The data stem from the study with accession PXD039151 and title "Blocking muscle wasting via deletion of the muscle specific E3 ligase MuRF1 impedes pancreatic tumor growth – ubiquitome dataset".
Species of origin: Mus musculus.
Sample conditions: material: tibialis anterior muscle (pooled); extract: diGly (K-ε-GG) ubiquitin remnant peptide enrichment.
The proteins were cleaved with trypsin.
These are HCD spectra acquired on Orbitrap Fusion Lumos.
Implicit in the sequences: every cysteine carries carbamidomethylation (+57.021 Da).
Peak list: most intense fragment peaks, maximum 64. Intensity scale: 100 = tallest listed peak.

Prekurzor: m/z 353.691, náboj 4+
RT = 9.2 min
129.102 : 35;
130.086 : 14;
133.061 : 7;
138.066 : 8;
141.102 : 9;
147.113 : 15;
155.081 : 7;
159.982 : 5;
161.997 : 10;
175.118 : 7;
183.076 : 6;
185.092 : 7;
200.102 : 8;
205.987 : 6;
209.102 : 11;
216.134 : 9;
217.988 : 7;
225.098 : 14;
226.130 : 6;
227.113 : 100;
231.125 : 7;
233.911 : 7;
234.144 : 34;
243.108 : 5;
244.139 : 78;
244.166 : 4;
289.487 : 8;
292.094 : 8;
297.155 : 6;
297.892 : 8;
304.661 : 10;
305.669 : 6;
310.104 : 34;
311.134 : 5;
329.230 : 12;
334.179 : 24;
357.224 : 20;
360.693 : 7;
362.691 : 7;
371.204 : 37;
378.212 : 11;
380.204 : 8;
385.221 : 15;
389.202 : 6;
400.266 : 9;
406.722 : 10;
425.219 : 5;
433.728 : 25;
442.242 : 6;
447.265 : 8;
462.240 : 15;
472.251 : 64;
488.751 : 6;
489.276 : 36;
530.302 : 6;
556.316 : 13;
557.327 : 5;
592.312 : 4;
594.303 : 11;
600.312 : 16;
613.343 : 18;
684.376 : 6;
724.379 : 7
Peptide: SRIDQAQK(gg)HSK, near certain
Modified residues: a diglycine remnant of ubiquitin on K8 | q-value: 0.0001 | Measured neutral mass: 1410.735 Da | Stretches of unproven order: A6-Q7
Fragment ions: 129.102 is y1-H2O | 130.086 is y1-NH3 | 147.113 is y1 | 200.102 is int QA | 216.134 is y2-H2O | 225.098 is int HS | 226.130 is b2-H2O | 227.113 is b2-NH3 | 234.144 is y2 | 244.139 is b2 | 329.230 is a3 | 357.224 is b3 | 362.691 is y5-NH3++ | 371.204 is y3 | 380.204 is int K(gg)H | 385.221 is int RID | 406.722 is y6++ | 442.242 is y10+++ | 462.240 is y7-NH3++ | 472.251 is b4 | 600.312 is b5 | 613.343 is y4 | 724.379 is y5-NH3